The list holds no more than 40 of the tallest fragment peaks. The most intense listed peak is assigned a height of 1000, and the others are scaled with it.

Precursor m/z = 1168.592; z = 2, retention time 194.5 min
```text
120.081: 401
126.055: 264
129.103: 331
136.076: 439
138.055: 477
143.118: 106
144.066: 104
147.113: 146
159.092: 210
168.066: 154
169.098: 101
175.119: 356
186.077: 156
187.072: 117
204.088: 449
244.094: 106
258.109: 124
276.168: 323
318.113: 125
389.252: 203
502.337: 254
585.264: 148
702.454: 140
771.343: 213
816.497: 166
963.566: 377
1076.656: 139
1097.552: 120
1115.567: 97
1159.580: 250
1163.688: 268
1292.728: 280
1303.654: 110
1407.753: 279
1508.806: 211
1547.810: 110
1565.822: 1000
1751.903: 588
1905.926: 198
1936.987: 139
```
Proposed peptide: AAAGEGQWGTDESIFNSILITR
Estimated probability: 99%
Elemental formula: C102H158N28O35; Calculated mass: 2335.1444 Da; Matched intensity: 67%; Backbone bonds with an ion: 16 of 21; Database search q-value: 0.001; Measured neutral mass: 2335.169 Da
Peak identities: 175.119 (y1), 276.168 (y2), 389.252 (y3), 502.337 (y4), 702.454 (y6), 816.497 (y7), 963.566 (y8), 1076.656 (y9), 1163.688 (y10), 1292.728 (y11), 1407.753 (y12), 1508.806 (y13), 1565.822 (y14), 1751.903 (y15), 1936.987 (y17), 1097.552 (y20++), 585.264 (b7), 771.343 (b8), 1547.810 (y14-H2O), 1159.580 (precursor-H2O++), 187.072 (int(GE)), 244.094 (int(GEG)), 258.109 (int(AGE)), 120.081 (immonium F), 159.092 (immonium W)

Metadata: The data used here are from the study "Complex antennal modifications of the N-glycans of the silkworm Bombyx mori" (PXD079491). Organism: Bombyx mori. Sample details: extract: HILIC glycopeptide enrichment, trypsin in-solution digest. Peptides were produced with trypsin as the protease. MS2 spectra: HCD, acquired on Q Exactive HF.